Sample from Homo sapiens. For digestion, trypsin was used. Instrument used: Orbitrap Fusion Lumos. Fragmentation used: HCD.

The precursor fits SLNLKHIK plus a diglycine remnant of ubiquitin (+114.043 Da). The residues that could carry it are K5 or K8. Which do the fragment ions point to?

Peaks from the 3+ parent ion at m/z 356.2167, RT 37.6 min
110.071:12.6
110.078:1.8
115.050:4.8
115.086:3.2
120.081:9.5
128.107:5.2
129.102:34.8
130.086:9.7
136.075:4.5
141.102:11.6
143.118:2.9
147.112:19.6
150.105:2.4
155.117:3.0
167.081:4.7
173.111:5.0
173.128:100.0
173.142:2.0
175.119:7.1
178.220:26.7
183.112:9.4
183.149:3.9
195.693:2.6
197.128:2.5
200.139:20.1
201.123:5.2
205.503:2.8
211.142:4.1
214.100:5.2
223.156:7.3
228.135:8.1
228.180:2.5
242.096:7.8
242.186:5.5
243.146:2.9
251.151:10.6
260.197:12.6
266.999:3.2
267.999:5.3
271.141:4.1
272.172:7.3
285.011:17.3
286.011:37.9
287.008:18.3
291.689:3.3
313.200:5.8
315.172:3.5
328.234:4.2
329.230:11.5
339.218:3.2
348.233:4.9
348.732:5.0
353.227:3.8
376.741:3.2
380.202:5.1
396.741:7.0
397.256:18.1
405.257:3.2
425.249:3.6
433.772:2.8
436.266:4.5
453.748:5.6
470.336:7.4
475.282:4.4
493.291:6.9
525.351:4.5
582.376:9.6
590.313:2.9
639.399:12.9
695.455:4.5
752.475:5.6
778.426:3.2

The modification is on K5: SLNLK(gg)HIK. The ions y1 at 147.112, y2 at 260.197 and y3 at 397.256 fit K5 and not K8.

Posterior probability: 99%
Peak labels: a2 at 173.128; y1-H2O at 129.102; y1 at 147.112; y3 at 397.256; y4 at 639.399; y2 at 260.197; immonium H at 110.071; y1-NH3 at 130.086; b2-H2O at 183.112; internal LK(gg)H at 493.291; y5 at 752.475; y2-H2O at 242.186; b2 at 201.123; y6-NH3^2 at 425.249; b3 at 315.172; y5^2 at 376.741; y6^2 at 433.772